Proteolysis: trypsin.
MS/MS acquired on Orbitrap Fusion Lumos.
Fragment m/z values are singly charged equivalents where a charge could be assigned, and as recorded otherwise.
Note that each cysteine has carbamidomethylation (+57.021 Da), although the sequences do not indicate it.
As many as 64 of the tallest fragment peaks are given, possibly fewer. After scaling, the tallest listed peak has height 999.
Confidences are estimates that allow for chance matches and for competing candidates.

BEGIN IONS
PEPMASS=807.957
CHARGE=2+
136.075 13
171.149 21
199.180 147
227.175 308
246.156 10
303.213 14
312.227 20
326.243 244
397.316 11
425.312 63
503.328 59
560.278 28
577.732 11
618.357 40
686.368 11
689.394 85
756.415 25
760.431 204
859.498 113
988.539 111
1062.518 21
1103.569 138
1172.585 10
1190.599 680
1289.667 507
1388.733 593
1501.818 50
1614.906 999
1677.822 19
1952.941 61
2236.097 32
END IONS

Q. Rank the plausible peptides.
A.
* IIVVSDEVAADTVRK: very strong

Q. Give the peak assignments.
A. 199.180 -> a2, 227.175 -> b2, 303.213 -> y2, 312.227 -> internal IVV, 326.243 -> b3, 397.316 -> a4, 425.312 -> b4, 503.328 -> y4, 618.357 -> y5, 689.394 -> y6, 756.415 -> b7, 760.431 -> y7, 859.498 -> y8, 988.539 -> y9, 1103.569 -> y10, 1172.585 -> y11-H2O, 1190.599 -> y11, 1289.667 -> y12, 1388.733 -> y13, 1501.818 -> y14, 1614.906 -> parent

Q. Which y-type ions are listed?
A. y2, y4, y5, y6, y7, y8, y9, y10, y11, y12, y13 and y14.